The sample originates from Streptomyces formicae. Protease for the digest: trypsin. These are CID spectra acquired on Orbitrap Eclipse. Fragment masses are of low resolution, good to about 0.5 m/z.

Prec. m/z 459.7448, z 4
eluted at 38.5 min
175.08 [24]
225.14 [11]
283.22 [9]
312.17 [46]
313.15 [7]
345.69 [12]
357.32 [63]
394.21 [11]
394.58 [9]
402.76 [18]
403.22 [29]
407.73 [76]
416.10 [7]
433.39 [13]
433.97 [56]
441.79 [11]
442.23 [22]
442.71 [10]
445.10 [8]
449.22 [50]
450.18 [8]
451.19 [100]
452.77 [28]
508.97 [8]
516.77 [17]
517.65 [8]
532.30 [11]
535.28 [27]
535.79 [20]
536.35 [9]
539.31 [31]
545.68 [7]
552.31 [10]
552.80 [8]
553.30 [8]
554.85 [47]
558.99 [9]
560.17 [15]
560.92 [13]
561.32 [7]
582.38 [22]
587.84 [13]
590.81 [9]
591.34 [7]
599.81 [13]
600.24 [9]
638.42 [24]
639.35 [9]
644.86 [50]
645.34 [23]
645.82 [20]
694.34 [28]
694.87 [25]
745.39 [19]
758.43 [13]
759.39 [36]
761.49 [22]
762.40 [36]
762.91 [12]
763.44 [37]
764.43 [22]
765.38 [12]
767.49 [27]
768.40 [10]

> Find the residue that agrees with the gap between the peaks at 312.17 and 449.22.
The separation is 137.05, consistent with histidine (H) at residue mass 137.06.

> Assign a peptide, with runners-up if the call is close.
1. (tmtpro)-SFVEHQAANVHHR: 99%

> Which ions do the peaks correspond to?
175.08 → y1
225.14 → y3++
312.17 → y2
357.32 → y9+++
402.76 → y7++
449.22 → y3
450.18 → y3 M+1
452.77 → b5++
516.77 → b6++
535.28 → y9++
539.31 → b2
552.31 → b7++
554.85 → b12+++
587.84 → b8++
599.81 → y10++
638.42 → b3
639.35 → b3 M+1
644.86 → b9++
694.34 → b10++
762.91 → b11++
767.49 → b4
768.40 → b4 M+1

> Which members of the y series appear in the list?
y1, y2, y3, y7, y9 and y10.

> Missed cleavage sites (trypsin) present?
No missed cleavages.

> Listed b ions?
b2, b3, b4, b5, b6, b7, b8, b9, b10, b11 and b12.